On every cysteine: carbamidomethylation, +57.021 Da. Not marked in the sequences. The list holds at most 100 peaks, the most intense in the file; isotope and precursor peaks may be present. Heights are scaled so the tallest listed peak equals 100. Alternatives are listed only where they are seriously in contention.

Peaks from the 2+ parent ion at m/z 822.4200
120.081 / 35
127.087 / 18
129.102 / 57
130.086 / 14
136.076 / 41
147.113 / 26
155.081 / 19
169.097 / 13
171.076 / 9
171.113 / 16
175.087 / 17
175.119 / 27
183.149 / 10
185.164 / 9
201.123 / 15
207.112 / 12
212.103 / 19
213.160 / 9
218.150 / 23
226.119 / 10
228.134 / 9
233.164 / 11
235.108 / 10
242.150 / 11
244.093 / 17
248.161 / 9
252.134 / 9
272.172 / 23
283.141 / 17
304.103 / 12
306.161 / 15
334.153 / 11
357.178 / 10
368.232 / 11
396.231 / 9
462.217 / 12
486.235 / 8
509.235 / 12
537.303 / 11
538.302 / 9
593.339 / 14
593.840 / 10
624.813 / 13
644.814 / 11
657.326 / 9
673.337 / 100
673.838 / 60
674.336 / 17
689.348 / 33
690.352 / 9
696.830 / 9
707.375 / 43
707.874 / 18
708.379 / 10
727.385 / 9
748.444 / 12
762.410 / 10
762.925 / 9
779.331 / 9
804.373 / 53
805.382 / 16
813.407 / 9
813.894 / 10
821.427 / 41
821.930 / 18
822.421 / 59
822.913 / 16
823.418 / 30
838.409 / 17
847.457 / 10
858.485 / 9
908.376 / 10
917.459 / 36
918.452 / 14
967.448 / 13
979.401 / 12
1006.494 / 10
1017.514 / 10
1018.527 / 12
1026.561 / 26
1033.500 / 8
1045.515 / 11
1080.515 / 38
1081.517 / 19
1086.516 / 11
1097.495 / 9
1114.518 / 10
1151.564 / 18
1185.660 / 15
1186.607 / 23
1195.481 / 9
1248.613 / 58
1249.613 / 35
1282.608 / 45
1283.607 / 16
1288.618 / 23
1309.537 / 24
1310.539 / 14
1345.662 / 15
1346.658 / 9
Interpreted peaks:
y12++	673.337
y12++ isotope	673.838
parent++	822.421
y11	1248.613
y1-H2O	129.102
y7	804.373
imm Y	136.076
y9	1080.515
y8	917.459
y11 isotope	1249.613
y6	689.348
y1	147.113
y2	218.150
y9 isotope	1081.517
y10	1151.564
y12++ 2nd isotope	674.336
int. GAGP	283.141
b2	171.113
y7 isotope	805.382
y12	1345.662
y2-NH3	201.123
y1-NH3	130.086
y11++	624.813
y4	462.217
a5	368.232
b3	242.150
parent-NH3++	813.894
int. AGP	226.119
int. GPP	252.134
parent-H2O++	813.407
y6 isotope	690.352
y12 isotope	1346.658
b5	396.231
b8	727.385
int. PPAYLN(deam)	657.326
Proposed sequence: LGAGPPAYLN(deam)NIDEAK
Confidence in the match: 0.98
Molecular formula: C73H114N18O25 | Error: +3.2 ppm | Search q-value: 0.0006 | Residues whose order the peaks leave open: L1-G2, N11-I12, D13-E14

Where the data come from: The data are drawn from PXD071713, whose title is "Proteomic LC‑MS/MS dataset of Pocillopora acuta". Source organism: Pocillopora acuta. Experimental condition: material: whole larvae (pool of 10); time: stage 4 settler. Protease used: trypsin. Data were collected with HCD fragmentation on Q Exactive HF.